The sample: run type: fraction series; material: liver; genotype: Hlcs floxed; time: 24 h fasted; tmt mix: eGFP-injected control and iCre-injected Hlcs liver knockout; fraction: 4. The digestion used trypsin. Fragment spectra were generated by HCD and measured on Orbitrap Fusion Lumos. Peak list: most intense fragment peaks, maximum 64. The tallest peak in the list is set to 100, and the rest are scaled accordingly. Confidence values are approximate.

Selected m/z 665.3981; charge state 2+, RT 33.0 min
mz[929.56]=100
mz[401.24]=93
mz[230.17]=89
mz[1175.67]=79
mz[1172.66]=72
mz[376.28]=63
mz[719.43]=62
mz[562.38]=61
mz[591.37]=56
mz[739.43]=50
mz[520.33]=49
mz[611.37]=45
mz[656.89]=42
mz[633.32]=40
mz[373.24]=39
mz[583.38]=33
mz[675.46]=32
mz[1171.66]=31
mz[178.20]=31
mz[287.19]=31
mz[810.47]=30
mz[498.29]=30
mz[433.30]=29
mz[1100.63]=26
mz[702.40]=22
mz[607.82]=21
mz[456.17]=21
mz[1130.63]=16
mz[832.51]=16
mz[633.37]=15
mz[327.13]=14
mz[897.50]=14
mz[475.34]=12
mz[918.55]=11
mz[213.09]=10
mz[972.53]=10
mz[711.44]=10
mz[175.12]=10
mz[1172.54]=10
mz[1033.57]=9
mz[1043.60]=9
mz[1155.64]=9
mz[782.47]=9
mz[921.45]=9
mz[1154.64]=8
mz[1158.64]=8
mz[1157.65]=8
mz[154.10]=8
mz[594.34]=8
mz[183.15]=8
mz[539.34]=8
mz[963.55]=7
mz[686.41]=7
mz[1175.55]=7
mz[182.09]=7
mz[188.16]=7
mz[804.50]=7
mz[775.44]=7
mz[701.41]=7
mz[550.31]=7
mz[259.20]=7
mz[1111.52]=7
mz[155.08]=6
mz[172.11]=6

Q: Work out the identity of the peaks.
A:
* 376.28 = y1 +K[+229.1629]
* 433.30 = y2 +G
* 520.33 = y3 +S
* 591.37 = y4 +A
* 719.43 = y5 +Q
* 832.51 = y6 +I
* 929.56 = y7 +P
* 1043.60 = y8 +N
* 287.19 = b1 +[+229.1629]-G
* 401.24 = b2 +N
* 498.29 = b3 +P
* 611.37 = b4 +I
* 739.43 = b5 +Q
* 810.47 = b6 +A
* 897.50 = b7 +S
* 701.41 = y5-18
* 702.40 = y5-17
* 594.34 = b4-17
* 259.20 = a1
* 373.24 = a2
* 583.38 = a4
* 711.44 = a5
* 782.47 = a6
* 656.89 = parent-17(2+)
* 230.17 = tag ion

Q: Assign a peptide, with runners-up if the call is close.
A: [+229.1629]-GNPIQASGK[+229.1629] (very strong, 99%)

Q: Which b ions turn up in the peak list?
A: b1, b2, b3, b4, b5, b6 and b7.

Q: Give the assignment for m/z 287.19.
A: The m/z 287.19 peak is b1, meaning the first residue (G), charge 1+.